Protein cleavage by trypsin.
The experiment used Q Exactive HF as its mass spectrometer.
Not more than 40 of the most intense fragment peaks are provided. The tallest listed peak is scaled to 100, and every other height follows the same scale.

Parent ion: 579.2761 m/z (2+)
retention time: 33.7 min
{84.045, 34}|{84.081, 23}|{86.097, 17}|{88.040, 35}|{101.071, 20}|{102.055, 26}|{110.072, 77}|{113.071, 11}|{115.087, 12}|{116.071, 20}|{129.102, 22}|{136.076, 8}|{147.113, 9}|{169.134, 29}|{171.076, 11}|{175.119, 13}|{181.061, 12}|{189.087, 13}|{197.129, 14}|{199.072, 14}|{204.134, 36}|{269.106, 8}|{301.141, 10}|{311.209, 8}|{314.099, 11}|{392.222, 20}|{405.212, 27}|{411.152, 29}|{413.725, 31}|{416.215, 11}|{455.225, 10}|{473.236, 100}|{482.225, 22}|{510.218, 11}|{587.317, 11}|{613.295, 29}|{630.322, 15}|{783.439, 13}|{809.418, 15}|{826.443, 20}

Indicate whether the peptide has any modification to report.
Yes, this peptide carries citrullination on R6.

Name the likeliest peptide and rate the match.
{"ESDPVR(+0.98)GPDGK": 0.90}

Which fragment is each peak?
473.24 [y5+] | 204.13 [y2+] | 88.04 [D immonium] | 84.05 [E-H2O immonium] | 413.73 [y8++] | 411.15 [b4-H2O+] | 169.13 [int(PV-CO)] | 613.30 [y6-NH3+] | 405.21 [y8-NH3++] | 102.06 [a1+] | 84.08 [K-NH3 immonium] | 129.10 [y1-H2O+] | 826.44 [y8+] | 809.42 [y8-NH3+] | 630.32 [y6+] | 199.07 [b2-H2O+] | 197.13 [int(PV)] | 189.09 [a2+] | 416.22 [y4+] | 510.22 [b5-H2O+] | 314.10 [b3-H2O+] | 455.23 [y5-H2O+] | 147.11 [y1+]

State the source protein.
Serine protease inhibitor Kazal-type 5 (SPINK5, Q9NQ38), residues 791 to 801.

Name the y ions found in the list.
y1, y2, y4, y5, y6 and y8.

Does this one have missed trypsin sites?
The peptide contains none.

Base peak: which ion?
m/z 473.236, ion y5+, the last 5 residues (GPDGK), charge 1+.